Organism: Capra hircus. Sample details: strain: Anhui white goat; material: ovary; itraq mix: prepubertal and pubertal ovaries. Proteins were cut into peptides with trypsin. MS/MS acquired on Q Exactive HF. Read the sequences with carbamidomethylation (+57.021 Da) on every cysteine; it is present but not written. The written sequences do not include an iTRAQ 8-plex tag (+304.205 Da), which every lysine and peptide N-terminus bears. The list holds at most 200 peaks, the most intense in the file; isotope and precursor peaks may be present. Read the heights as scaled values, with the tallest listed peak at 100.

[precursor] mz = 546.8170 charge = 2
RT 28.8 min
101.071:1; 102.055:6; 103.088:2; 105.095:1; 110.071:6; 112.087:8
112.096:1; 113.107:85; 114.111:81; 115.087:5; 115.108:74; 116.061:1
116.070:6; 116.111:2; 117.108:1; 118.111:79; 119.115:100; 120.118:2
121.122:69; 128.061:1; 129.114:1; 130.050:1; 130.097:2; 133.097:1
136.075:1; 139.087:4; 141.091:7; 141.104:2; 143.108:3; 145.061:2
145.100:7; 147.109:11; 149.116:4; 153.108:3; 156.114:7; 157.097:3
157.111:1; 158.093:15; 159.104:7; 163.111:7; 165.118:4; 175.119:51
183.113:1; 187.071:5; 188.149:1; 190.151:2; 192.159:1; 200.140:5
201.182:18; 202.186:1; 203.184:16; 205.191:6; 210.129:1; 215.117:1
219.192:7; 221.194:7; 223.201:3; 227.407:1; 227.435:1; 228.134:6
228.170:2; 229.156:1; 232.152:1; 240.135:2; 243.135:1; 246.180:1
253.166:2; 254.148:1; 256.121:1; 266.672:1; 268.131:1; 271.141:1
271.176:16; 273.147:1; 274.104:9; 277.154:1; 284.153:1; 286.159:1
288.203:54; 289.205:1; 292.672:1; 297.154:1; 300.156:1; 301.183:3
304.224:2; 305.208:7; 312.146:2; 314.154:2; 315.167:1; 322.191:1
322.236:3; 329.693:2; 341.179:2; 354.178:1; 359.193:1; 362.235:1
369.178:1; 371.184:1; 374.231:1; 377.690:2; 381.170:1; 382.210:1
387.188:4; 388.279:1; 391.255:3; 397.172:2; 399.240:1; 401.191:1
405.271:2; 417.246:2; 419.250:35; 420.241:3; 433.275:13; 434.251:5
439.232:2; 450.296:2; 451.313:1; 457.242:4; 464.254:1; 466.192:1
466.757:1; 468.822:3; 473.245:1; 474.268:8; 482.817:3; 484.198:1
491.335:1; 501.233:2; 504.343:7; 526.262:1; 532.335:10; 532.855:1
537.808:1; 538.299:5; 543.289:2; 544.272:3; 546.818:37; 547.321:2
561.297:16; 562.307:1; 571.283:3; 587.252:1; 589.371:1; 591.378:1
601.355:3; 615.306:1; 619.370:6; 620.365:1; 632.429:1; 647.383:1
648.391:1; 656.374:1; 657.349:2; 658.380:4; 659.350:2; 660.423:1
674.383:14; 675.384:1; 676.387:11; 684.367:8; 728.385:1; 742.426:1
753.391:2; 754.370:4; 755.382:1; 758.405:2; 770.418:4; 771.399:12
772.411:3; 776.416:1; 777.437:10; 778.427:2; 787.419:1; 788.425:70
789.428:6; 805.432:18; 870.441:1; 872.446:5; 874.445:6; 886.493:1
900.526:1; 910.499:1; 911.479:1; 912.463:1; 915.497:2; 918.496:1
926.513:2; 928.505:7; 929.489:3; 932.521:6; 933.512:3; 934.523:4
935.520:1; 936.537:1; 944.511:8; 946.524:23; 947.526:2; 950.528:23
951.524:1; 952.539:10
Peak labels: 175.119 -> y1, 288.203 -> y2, 417.246 -> y3, 474.268 -> y4, 561.297 -> y5, 674.383 -> y6, 419.250 -> b1, 532.335 -> b2, 619.370 -> b3, 676.387 -> b4, 805.432 -> b5, 158.093 -> y1-NH3, 271.176 -> y2-NH3, 399.240 -> y3-H2O, 457.242 -> y4-NH3, 543.289 -> y5-H2O, 544.272 -> y5-NH3, 656.374 -> y6-H2O, 657.349 -> y6-NH3, 601.355 -> b3-H2O, 658.380 -> b4-H2O, 787.419 -> b5-H2O, 391.255 -> a1, 504.343 -> a2, 591.378 -> a3, 648.391 -> a4, 777.437 -> a5, 537.808 -> prec-H2O²⁺, 538.299 -> prec-NH3²⁺, 546.818 -> prec²⁺, 145.061 -> internal SG, 187.071 -> internal GE, 243.135 -> internal EL, 274.104 -> internal SGE, 300.156 -> internal GEL, 387.188 -> internal LSGE, 102.055 -> immonium E, 112.087 -> immonium R-NH3, 129.114 -> immonium R, 113.107 -> reporter ion, 114.111 -> reporter ion, 115.108 -> reporter ion, 116.111 -> reporter ion, 117.108 -> reporter ion, 118.111 -> reporter ion, 119.115 -> reporter ion, 120.118 -> reporter ion, 121.122 -> reporter ion, 289.205 -> y2 isotope, 547.321 -> prec²⁺ isotope, 675.384 -> y6 isotope
Leading candidate: NLSGELR, near certain
Error: -4.3 ppm
Backbone bonds with an ion: 6 of 6
Measured neutral mass: 1091.619 Da